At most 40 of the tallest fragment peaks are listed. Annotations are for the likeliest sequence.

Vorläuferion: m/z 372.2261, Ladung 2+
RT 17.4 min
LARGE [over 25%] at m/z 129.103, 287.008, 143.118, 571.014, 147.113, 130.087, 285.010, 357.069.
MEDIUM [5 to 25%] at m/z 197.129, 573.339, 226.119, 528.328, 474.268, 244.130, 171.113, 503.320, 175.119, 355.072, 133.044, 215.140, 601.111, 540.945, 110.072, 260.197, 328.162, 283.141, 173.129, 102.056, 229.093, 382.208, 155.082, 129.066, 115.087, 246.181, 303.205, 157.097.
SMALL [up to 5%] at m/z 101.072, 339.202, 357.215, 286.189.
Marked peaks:
147.113 → y(1) +K
246.181 → y(2) +V
303.205 → y(3) +G
474.268 → y(5) +GN
573.339 → y(6) +V
171.113 → b(2) +AV
129.103 → y(1)-H2O
130.087 → y(1)-NH3
143.118 → a(2)
229.093 → int(GNG)
328.162 → int(VGNG)
Proposed sequence: AVVGNGVK
Confidence: 99%
Could also be: -
Elemental formula: C32H58N10O10 | Precursor mass error: +5.3 ppm | Bonds covered: 5 of 7 | Protein: N-acetyltransferase (wbpD, A0A0B7GTW9) | Precursor neutral mass: 742.438 Da | Residues whose order the peaks leave open: A1-V2, G4-N5

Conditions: Sample details: material: cell pellet. Digest: trypsin. These spectra were measured on Q Exactive.